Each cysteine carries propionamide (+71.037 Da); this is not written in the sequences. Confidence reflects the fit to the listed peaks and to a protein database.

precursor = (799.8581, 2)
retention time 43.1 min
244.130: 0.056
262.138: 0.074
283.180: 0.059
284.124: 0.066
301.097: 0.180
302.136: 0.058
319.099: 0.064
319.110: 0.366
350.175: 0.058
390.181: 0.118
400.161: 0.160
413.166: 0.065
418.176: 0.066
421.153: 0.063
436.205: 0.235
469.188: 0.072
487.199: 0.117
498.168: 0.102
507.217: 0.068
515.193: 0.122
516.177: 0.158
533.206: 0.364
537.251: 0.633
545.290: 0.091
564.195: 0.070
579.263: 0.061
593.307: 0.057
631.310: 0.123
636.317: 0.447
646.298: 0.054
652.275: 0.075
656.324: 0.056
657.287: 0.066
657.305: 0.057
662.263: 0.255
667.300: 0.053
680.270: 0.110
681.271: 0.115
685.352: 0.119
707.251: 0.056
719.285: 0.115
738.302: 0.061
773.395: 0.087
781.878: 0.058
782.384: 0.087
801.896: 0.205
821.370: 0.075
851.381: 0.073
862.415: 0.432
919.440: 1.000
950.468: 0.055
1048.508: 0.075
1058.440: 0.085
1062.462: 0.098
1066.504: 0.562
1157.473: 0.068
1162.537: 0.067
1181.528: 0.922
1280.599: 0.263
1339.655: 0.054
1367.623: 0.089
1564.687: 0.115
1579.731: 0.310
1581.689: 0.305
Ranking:
- CGSVDFGPEVTSSDK	99%
Mods: only the fixed ones
Molecular formula: C66H103N17O27S
Theoretical neutral mass: 1597.6930 Da
Precursor error: +5.4 ppm
Explained intensity: 66%
Bonds covered: 10 of 14
Protein: Vacuolar protein sorting-associated protein 33B (VPS33B, Q9H267)
Protein's organism: Homo sapiens
Residues whose order the peaks leave open: C1-G2, P8-E9, D14-K15
Interpreted peaks: 262.138 is y2; 436.205 is y4; 537.251 is y5; 636.317 is y6; 862.415 is y8; 919.440 is y9; 1066.504 is y10; 1181.528 is y11; 1280.599 is y12; 1367.623 is y13; 319.110 is b3; 418.176 is b4; 533.206 is b5; 680.270 is b6; 1062.462 is b10; 244.130 is y2-H2O; 1048.508 is y10-H2O; 301.097 is b3-H2O; 400.161 is b4-H2O; 515.193 is b5-H2O; 662.263 is b6-H2O; 719.285 is b7-H2O; 390.181 is a4; 652.275 is a6; 284.124 is internal-GPE; 302.136 is internal-SVD

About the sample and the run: The material is from Homo sapiens. Sample conditions: material: cerebral cortex; clinical group: Alzheimer disease; extract: sarkosyl-insoluble fraction. Protease: trypsin. Measurements were performed with timsTOF Pro as the instrument.